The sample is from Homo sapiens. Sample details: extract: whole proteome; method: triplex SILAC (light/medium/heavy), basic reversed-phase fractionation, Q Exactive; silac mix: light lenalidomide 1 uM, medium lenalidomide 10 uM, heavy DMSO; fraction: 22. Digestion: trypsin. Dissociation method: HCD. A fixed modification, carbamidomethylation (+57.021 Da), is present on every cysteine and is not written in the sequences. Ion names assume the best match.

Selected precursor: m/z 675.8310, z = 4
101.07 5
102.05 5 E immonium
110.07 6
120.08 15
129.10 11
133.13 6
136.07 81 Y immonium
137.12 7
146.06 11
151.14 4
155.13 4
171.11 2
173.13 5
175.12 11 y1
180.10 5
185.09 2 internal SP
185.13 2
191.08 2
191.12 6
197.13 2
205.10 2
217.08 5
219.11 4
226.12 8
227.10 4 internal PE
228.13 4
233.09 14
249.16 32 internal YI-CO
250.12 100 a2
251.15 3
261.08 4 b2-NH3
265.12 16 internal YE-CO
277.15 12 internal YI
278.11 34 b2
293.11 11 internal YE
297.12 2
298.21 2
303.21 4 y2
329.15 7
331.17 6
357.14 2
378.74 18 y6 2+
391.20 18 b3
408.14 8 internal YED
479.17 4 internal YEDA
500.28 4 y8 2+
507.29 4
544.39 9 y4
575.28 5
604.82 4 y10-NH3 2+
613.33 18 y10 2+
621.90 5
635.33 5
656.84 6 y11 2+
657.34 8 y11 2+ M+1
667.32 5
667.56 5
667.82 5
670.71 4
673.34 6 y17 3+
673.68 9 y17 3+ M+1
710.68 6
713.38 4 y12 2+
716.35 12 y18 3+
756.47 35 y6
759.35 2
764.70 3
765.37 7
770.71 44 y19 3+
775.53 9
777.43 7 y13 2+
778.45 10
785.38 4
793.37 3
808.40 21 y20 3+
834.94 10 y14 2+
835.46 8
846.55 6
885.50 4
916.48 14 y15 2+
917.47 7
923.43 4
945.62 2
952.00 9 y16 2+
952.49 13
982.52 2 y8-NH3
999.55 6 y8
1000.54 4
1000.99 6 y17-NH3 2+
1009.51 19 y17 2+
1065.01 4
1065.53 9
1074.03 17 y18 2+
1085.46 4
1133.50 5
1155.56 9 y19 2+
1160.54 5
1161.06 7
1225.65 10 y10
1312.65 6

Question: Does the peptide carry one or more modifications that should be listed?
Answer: No.

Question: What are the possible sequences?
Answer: NYIYEDAYDKLSPENEPDLKKR - 99%